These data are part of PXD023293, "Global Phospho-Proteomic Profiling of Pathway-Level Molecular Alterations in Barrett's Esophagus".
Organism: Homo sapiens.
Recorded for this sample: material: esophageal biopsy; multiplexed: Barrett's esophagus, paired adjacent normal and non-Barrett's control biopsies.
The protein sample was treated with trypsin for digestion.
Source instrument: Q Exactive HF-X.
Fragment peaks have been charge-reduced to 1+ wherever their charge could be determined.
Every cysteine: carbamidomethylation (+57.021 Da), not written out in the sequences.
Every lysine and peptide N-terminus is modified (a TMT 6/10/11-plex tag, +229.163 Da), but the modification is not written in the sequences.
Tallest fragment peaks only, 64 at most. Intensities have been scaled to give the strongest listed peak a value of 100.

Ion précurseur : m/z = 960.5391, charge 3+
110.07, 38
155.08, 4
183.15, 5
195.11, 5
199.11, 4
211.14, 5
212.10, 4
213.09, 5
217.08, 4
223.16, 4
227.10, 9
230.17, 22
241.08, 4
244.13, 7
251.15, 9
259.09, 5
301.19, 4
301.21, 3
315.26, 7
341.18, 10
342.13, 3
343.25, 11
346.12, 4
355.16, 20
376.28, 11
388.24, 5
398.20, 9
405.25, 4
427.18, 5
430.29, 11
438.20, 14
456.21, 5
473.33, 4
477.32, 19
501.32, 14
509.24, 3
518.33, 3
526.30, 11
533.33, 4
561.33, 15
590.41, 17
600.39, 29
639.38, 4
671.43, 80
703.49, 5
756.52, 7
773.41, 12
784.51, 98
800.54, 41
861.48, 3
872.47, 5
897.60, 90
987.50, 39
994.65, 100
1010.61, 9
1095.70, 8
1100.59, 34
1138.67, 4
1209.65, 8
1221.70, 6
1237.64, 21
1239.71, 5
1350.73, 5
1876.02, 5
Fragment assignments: 376.28: y1 +K; 477.32: y2 +T; 590.41: y3 +L; 703.49: y4 +L; 800.54: y5 +P; 897.60: y6 +P; 994.65: y7 +P; 1095.70: y8 +T; 301.21: b1 +A; 388.24: b2 +S; 501.32: b3 +L; 600.39: b4 +V; 671.43: b5 +A; 784.51: b6 +L; 1010.61: b8 +PE; 1138.67: b9 +Q; 1239.71: b10 +T; 1221.70: b10-H2O; 473.33: a3; 756.52: a6; 183.15: internal LP-CO; 195.11: internal PP; 199.11: internal TP; 211.14: internal LP; 217.08: internal SE; 227.10: internal PE; 241.08: internal EE-H2O; 259.09: internal EE; 346.12: internal SEE; 355.16: internal PEQ; 405.25: internal PPPL; 456.21: internal PEQT; 518.33: internal PPPLL; 230.17: cleaved tag
Assignment: ASLVALPEQTASEEETPPPLLTK, 99%
Precursor error: +0.3 ppm
Explained intensity: 67%
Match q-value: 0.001
Protein match: Apoptotic chromatin condensation inducer in the nucleus (ACIN1, Q9UKV3)
Position in protein: 399-421
Taxon: Homo sapiens
Residues whose order the peaks leave open: P7-E8, A11-E15